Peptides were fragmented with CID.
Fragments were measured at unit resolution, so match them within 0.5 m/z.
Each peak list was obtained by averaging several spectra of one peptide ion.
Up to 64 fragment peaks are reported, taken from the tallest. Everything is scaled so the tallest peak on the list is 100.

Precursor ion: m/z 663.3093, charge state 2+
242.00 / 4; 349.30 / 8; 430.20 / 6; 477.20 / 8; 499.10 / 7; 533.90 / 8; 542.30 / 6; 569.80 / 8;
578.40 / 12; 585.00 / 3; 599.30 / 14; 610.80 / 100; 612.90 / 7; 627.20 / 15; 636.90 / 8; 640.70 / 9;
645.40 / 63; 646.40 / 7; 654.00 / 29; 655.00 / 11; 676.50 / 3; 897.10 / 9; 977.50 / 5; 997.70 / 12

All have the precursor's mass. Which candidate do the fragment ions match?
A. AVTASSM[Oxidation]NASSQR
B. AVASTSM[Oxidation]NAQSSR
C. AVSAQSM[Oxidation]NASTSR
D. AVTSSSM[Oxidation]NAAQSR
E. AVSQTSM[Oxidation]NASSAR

It is B, AVASTSM[Oxidation]NAQSSR.

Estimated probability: 0.99
Peaks accounted for:
242.00  b3
349.30  y3
430.20  b5
477.20  y4
533.90  y10-H2O^2
578.40  y11^2
645.40  y6-NH3
654.00  precursor-H2O^2
977.50  b10
997.70  y9